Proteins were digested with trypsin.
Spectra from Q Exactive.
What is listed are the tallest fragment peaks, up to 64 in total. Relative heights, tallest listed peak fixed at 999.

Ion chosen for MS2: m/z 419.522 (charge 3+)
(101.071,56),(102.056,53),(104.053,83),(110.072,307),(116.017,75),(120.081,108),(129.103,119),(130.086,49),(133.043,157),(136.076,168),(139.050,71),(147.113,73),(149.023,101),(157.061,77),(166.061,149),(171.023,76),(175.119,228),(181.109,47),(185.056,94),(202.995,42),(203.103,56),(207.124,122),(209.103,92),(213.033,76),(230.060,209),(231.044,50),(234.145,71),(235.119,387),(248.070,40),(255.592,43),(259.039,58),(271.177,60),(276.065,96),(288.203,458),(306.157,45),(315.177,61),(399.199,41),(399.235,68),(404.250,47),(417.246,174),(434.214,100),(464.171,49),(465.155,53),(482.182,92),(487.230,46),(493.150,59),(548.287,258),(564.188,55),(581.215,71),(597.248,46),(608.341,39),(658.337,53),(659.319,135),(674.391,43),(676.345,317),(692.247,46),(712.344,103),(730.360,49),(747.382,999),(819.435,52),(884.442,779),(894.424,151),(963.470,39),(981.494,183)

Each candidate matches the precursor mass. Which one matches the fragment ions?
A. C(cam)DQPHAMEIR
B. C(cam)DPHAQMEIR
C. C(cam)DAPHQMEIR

Option B. Matched ions (b and y): 6 for A, 11 for B and 8 for C.

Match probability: 0.99
Fragment assignments:
ion	m/z
immonium Q	101.07
immonium E	102.06
immonium M	104.05
immonium H	110.07
a1	133.04
y1	175.12
int HA-CO	181.11
int PH-CO	207.12
int HA	209.10
int PH	235.12
a2	248.07
b4++	255.59
y2-NH3	271.18
b2	276.07
y2	288.20
int PHA	306.16
y3-H2O	399.24
y3	417.25
y7-NH3++	434.21
y4	548.29
b5	581.22
y5-H2O	658.34
y5-NH3	659.32
y5	676.35
b6-NH3	692.25
y6-NH3	730.36
y6	747.38
y7	884.44
y8	981.49